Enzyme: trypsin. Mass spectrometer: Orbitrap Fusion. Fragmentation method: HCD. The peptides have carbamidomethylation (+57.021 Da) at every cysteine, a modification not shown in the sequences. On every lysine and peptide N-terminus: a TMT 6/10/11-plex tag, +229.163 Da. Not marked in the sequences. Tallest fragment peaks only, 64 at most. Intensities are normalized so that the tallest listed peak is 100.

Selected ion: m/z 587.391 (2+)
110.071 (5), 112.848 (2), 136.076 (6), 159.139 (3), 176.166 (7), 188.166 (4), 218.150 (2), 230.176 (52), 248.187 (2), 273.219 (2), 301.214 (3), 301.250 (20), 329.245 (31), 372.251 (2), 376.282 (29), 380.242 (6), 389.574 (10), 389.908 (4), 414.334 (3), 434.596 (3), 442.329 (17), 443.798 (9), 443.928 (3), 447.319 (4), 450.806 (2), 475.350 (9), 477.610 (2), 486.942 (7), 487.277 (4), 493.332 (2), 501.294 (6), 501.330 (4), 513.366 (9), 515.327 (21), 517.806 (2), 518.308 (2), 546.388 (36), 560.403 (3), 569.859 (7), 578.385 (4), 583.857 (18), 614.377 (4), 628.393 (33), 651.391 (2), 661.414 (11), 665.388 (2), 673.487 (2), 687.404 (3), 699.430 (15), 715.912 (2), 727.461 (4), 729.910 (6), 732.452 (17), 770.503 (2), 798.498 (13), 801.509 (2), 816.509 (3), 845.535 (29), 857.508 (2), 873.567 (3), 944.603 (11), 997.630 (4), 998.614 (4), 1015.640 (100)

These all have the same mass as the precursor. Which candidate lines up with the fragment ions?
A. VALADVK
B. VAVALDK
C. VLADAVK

C, peptide VLADAVK.

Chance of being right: 99%
Fragment ions:
546.388,y3
628.393,b4
329.245,b1
376.282,y1
845.535,y6
301.250,a1
442.329,b2
732.452,y5
699.430,b5
798.498,b6
661.414,y4
513.366,b3
475.350,y2
578.385,precursor-H2O 2+
414.334,a2
770.503,a6